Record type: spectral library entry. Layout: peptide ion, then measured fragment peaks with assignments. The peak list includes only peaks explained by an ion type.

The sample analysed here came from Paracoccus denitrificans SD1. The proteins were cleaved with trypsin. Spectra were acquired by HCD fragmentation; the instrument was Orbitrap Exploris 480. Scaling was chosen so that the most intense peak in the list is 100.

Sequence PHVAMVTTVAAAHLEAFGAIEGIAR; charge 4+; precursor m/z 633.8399
1) [175.1190,28] y1
2) [185.1283,6] internal AI
3) [201.0855,4] internal EA
4) [201.1229,8] internal VT
5) [235.1194,47] b2
6) [246.1561,17] y2
7) [329.6970,6] y6(2+)
8) [334.1865,8] b3
9) [359.2411,5] y3
10) [405.2233,9] b4
11) [416.2610,81] y4
12) [527.2958,7] y5-H2O
13) [528.2864,5] y5-NH3
14) [536.2651,31] b5
15) [545.3041,100] y5
16) [658.3912,36] y6
17) [700.3773,6] b14(2+)
18) [729.4205,7] y7
19) [764.9014,18] b15(2+)
20) [786.4470,31] y8
21) [798.9379,18] y16(2+)
22) [800.4241,39] b16(2+)
23) [873.9630,5] b17(2+)
24) [902.4626,44] b18(2+)
25) [937.9733,32] b19(2+)
26) [1133.5918,9] y11
How sure: 0.99

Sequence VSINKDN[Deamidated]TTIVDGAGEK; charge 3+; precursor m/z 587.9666
1) [129.1022,26] y1-H2O
2) [130.0861,7] y1-NH3
3) [147.1128,14] y1
4) [159.1127,23] a2
5) [169.0961,3] b2-H2O
6) [173.1286,11] internal SI-CO
7) [183.1130,3] internal SI-H2O
8) [186.0869,3] internal GAG
9) [187.1074,29] b2
10) [201.1235,8] internal SI
11) [228.1346,9] internal IN
12) [243.1453,3] internal NK
13) [258.1454,3] y2-H2O
14) [282.1812,6] b3-H2O
15) [333.1771,12] y3
16) [338.1698,3] y7(2+)
17) [461.2347,40] y5
18) [473.2010,3] internal NKDN[Deamidated]
19) [478.7387,10] b9-H2O(2+)
20) [576.2607,56] y6
21) [674.8337,6] y13(2+)
22) [675.3304,100] y7
23) [731.8546,11] y14(2+)
24) [732.3528,12] y14(2+)+i
25) [772.3818,4] b7
26) [788.4100,43] y8
27) [823.4055,3] y16-NH3(2+)
28) [831.9117,17] y16(2+)
29) [832.4100,22] y16(2+)+i
30) [873.4288,8] b8
31) [889.4597,14] y9
32) [956.4683,15] b9-H2O
33) [974.4850,16] b9
34) [990.5087,13] y10
35) [1105.5388,9] y11
36) [1220.5704,10] y12
How sure: 0.99

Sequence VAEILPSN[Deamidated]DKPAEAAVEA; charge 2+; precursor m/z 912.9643
1) [143.1180,5] a2
2) [171.1127,22] b2
3) [199.1805,2] internal IL-CO
4) [201.0870,26] y2-H2O
5) [201.1228,2] internal VE-CO
6) [215.1388,4] internal EI-CO
7) [219.0974,6] y2
8) [227.1758,5] internal IL
9) [229.1181,8] internal VE
10) [243.1336,7] internal EI
11) [300.1552,70] b3
12) [314.1708,25] internal AEI
13) [318.1656,3] y3
14) [356.2173,4] internal EIL
15) [385.2441,21] a4
16) [413.2393,57] b4
17) [415.1453,3] internal PSN[Deamidated]D
18) [427.2539,21] internal AEIL
19) [440.2158,2] internal PAEAA
20) [498.3288,14] a5
21) [526.3229,17] b5
22) [539.2836,4] internal PAEAAV
23) [543.2426,7] internal PSN[Deamidated]DK
24) [641.2990,2] y13-H2O(2+)
25) [650.3069,6] y13(2+)
26) [757.3701,8] y8
27) [885.4756,5] y9
28) [1000.4926,9] y10
29) [1115.5270,7] y11
30) [1202.5513,5] y12
31) [1281.5967,6] y13-H2O
32) [1299.6056,100] y13
33) [1412.6898,14] y14
34) [1436.7257,2] b14
35) [1507.7646,4] b15
36) [1525.7795,2] y15
37) [1606.8348,3] b16
How sure: 0.99

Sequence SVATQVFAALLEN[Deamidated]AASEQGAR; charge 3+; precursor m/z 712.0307
1) [159.0766,6] internal AS
2) [159.1127,63] a2
3) [173.0925,14] internal AT
4) [175.1191,17] y1
5) [187.0713,6] internal N[Deamidated]A
6) [187.1077,35] b2
7) [217.0824,5] internal SE
8) [243.1335,10] internal LE
9) [245.0772,4] internal EN[Deamidated]
10) [258.1071,5] internal EQ
11) [258.1444,13] b3
12) [283.1401,10] internal ATQ-H2O
13) [290.1507,6] internal FAA
14) [301.1501,6] internal ATQ
15) [303.1770,25] y3
16) [358.1625,13] internal LEN[Deamidated]
17) [414.2123,5] y4-NH3
18) [431.2373,29] y4
19) [469.2421,11] b5-H2O
20) [471.2461,5] internal LLEN[Deamidated]
21) [560.2776,27] y5
22) [568.3088,17] b6-H2O
23) [586.3190,6] b6
24) [647.3104,100] y6
25) [718.3474,86] y7
26) [786.4160,13] b8-H2O
27) [789.3835,44] y8
28) [804.4194,9] b8
29) [857.4502,20] b9-H2O
30) [875.4595,24] b9
31) [904.4098,75] y9
32) [988.5477,14] b10
33) [1015.4426,14] y10-H2O
34) [1033.4513,73] y10
35) [1146.5303,28] y11
36) [1259.6204,12] y12
How sure: 0.99

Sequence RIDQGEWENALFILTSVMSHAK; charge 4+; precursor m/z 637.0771
1) [186.0871,7] internal QG
2) [187.0707,5] internal GE
3) [218.1495,4] y2
4) [233.1647,13] internal LF-CO
5) [244.0924,4] internal DQ
6) [257.1423,4] b4(2+)
7) [261.1592,14] internal LF
8) [270.1916,5] b2
9) [297.1194,4] internal QGE-H2O
10) [299.1710,14] internal NAL
11) [315.1292,8] internal QGE
12) [332.1965,5] internal ALF
13) [355.2084,7] y3
14) [374.2424,6] internal LFI
15) [385.2188,24] b3
16) [428.2167,3] internal ENAL
17) [430.1704,4] internal WEN
18) [430.7186,4] y8(2+)
19) [442.2410,11] y4
20) [446.2367,6] internal NALF
21) [487.2622,4] y9(2+)
22) [501.2101,3] internal QGEW
23) [513.2776,15] b4
24) [542.3045,5] a5
25) [543.8029,5] y10(2+)
26) [553.2714,6] b5-NH3
27) [564.7582,4] b9(2+)
28) [570.2991,35] b5
29) [573.2806,17] y5
30) [591.7651,4] b10-NH3(2+)
31) [600.2755,11] b10(2+)
32) [617.3362,5] y11(2+)
33) [671.3453,19] a6
34) [673.8822,4] y12(2+)
35) [674.3807,4] y12(2+)+i
36) [682.3103,6] b6-NH3
37) [699.3409,100] b6
38) [759.3810,27] y7
39) [766.4195,4] y14(2+)
40) [842.4208,3] y8-H2O
41) [857.4223,10] a7
42) [860.4280,53] y8
43) [885.4150,29] b7
44) [955.5030,4] y9-H2O
45) [973.5124,51] y9
46) [1014.4648,11] b8
47) [1086.5977,27] y10
48) [1199.5465,3] b10
49) [1233.6650,27] y11
50) [1346.7523,7] y12
How sure: 0.99

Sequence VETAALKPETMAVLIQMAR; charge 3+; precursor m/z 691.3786
1) [143.1177,8] internal AV-CO
2) [171.1128,11] internal AV
3) [173.0920,9] internal TA
4) [175.1189,27] y1
5) [201.1233,63] a2
6) [227.1028,8] internal PE
7) [229.1179,51] b2
8) [242.1490,8] internal IQ
9) [242.1862,12] internal LK
10) [244.1286,34] internal TAA
11) [246.1561,11] y2
12) [312.1549,9] b3-H2O
13) [328.1505,8] internal PET
14) [330.1652,12] b3
15) [357.2135,13] b7(2+)
16) [377.1970,19] y3
17) [472.2410,9] b5
18) [505.2557,56] y4
19) [585.3235,13] b6
20) [618.3387,100] y5
21) [621.8229,12] b12(2+)
22) [731.4233,94] y6
23) [744.4040,9] y13(2+)
24) [744.9019,9] y13(2+)+i
25) [901.5300,33] y8
26) [922.5045,13] y17(2+)
27) [1040.5675,16] b10
28) [1133.6152,8] y10
29) [1242.6514,17] b12
30) [1359.7115,75] y12
How sure: 0.99